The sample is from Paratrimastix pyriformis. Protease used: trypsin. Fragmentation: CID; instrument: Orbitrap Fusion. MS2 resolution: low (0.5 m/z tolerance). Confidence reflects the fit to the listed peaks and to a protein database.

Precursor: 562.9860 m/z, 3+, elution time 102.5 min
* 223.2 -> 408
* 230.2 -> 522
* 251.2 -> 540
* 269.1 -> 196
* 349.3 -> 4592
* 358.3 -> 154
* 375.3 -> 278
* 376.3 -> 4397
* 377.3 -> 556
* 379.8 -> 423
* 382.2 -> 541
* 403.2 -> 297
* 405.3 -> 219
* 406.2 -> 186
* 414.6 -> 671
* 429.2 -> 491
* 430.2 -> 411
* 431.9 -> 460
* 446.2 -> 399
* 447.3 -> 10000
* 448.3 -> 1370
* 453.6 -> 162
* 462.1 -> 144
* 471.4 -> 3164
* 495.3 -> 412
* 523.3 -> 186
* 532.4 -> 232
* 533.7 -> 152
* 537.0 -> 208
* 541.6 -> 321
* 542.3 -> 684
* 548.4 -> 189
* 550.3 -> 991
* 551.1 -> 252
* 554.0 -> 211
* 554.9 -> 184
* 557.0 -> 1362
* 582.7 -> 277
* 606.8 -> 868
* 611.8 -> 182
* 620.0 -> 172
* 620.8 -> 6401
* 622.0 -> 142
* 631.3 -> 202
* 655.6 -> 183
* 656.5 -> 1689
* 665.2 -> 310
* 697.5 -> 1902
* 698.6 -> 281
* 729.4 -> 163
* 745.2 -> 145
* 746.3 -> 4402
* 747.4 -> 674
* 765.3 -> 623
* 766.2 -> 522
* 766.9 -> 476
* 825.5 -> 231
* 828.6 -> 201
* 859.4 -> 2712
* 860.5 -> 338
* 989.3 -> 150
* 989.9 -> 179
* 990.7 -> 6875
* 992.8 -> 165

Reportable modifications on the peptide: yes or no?
Yes, the following: a TMT 6/10/11-plex tag on the N-terminus and a TMT 6/10/11-plex tag on K11.

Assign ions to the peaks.
- 447.3: y2+
- 620.8: b9++
- 349.3: y4++
- 746.3: b5+
- 376.3: y1+
- 471.4: y6++
- 859.4: b6+
- 697.5: y4+
- 656.5: b10++ or y10-H2O++
- 448.3: y2+ isotope
- 557.0: parent-H2O+++
- 747.4: b5+ isotope
- 377.3: y1+ isotope
- 860.5: b6+ isotope
- 698.6: y4+ isotope
- 631.3: b4+
- 828.6: y5+

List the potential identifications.
[TMT6plex]-QAMADLMHLAK[TMT6plex], 99%

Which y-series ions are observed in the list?
y1, y2, y4, y5 and y6.

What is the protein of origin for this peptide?
ornithine carbamoyltransferase (PAPYR_676, M4QW99), residues 183 to 193.

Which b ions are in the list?
b4, b5, b6 and b9.